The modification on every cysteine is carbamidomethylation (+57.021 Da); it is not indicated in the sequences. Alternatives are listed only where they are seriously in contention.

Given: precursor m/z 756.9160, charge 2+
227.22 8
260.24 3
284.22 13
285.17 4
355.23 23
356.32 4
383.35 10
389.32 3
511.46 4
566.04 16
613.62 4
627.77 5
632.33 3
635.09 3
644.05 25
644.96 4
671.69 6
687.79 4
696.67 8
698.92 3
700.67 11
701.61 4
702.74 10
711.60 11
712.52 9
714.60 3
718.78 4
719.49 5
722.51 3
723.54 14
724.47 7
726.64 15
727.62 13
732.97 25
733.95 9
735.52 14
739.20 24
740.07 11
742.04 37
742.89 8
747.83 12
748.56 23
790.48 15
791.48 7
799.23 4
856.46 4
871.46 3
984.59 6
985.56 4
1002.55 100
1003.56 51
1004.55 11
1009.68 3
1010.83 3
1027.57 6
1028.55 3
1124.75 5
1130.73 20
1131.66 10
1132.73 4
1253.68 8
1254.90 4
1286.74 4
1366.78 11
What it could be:
1) LLGVKPDASQDEIK 99%
PTMs: none; Chemical formula: C66H113N17O23; Error: -1.4 ppm; Share of listed intensity explained: 53%; Cleavages seen: 12 of 13; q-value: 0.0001; Protein: Chaperone protein DNAJ, putative (Tb11.03.0110, Q387E9); Position in protein: 84-97; Order taken from the database: P6-D7
Fragment ions:
260.24  y2
389.32  y3
632.33  y5
719.49  y6
790.48  y7
1002.55  y9
1130.73  y10
566.04  y10++
1286.74  y12
644.05  y12++
700.67  y13++
227.22  b2
284.22  b3
383.35  b4
511.46  b5
723.54  b7
1009.68  b10
1124.75  b11
1253.68  b12
1366.78  b13
984.59  y9-H2O
747.83  p-H2O++
724.47  b7 isotope
791.48  y7 isotope
1003.56  y9 isotope
1131.66  y10 isotope

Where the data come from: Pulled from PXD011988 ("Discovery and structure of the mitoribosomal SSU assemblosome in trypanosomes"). The specimen is from Trypanosoma brucei brucei TREU927. Reduction (TCEP), alkylation (iodoacetamide), Lys-C and trypsin digestion, Sep-Pak tC18 cleanup; LC-MS/MS on LTQ Orbitrap Elite, 120,000 resolution MS1, ion trap fragmentation. Experimental condition: strain: TREU927; material: affinity-purified mitoribosomal small subunit assembly intermediate. Proteins were subjected to digestion with trypsin. Spectra were acquired on LTQ Orbitrap Elite. Fragment masses are of low resolution, good to about 0.5 m/z.